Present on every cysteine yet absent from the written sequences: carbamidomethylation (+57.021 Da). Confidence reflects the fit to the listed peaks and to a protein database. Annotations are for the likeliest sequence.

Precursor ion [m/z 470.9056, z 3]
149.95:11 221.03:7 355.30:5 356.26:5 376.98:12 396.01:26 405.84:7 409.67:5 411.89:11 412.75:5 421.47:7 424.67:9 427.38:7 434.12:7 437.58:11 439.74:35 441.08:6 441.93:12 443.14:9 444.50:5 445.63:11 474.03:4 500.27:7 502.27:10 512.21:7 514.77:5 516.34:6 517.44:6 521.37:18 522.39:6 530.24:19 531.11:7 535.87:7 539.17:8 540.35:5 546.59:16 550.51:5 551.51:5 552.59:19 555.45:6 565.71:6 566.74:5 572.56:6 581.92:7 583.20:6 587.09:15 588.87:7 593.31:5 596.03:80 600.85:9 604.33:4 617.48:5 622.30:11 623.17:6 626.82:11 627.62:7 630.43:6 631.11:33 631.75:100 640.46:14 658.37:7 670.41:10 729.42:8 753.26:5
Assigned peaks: y(1) +M 149.95 | y(2) +A 221.03 | y(5) +KIM 593.31 | y(6) +C 753.26 | y(6)++ 376.98 | y(11)++ 626.82 | y(12)++ +S 670.41 | b(7) 658.37 | b(8)++ +C 409.67 | b(11)++ +KIM 596.03 | b(12)++ +A 631.75 | b(10)-H2O++ 521.37 | b(12)-H2O++ 622.30 | b(6) or b(10)++ 530.24
Top hit: ASARGSKCKIMAM (prob. 0.99)
PTMs: only the fixed ones; Elemental formula: C56H103N19O17S3; Calculated mass: 1409.6941 Da; Precursor error: +0.6 ppm; Explained intensity: 40%; Bond coverage: 6 of 12; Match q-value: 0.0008; Protein: Sulfite reductase [NADPH] subunit beta (sir1, Q1K9C2); Organism: Schizosaccharomyces pombe; Cleavage: one end was not made by the enzyme

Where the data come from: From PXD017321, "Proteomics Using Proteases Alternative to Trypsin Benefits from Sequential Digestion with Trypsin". Sample origin: Schizosaccharomyces pombe OY26. Measured on LTQ Orbitrap Elite (CID). Low-resolution MS/MS; allow 0.5 m/z on fragment masses.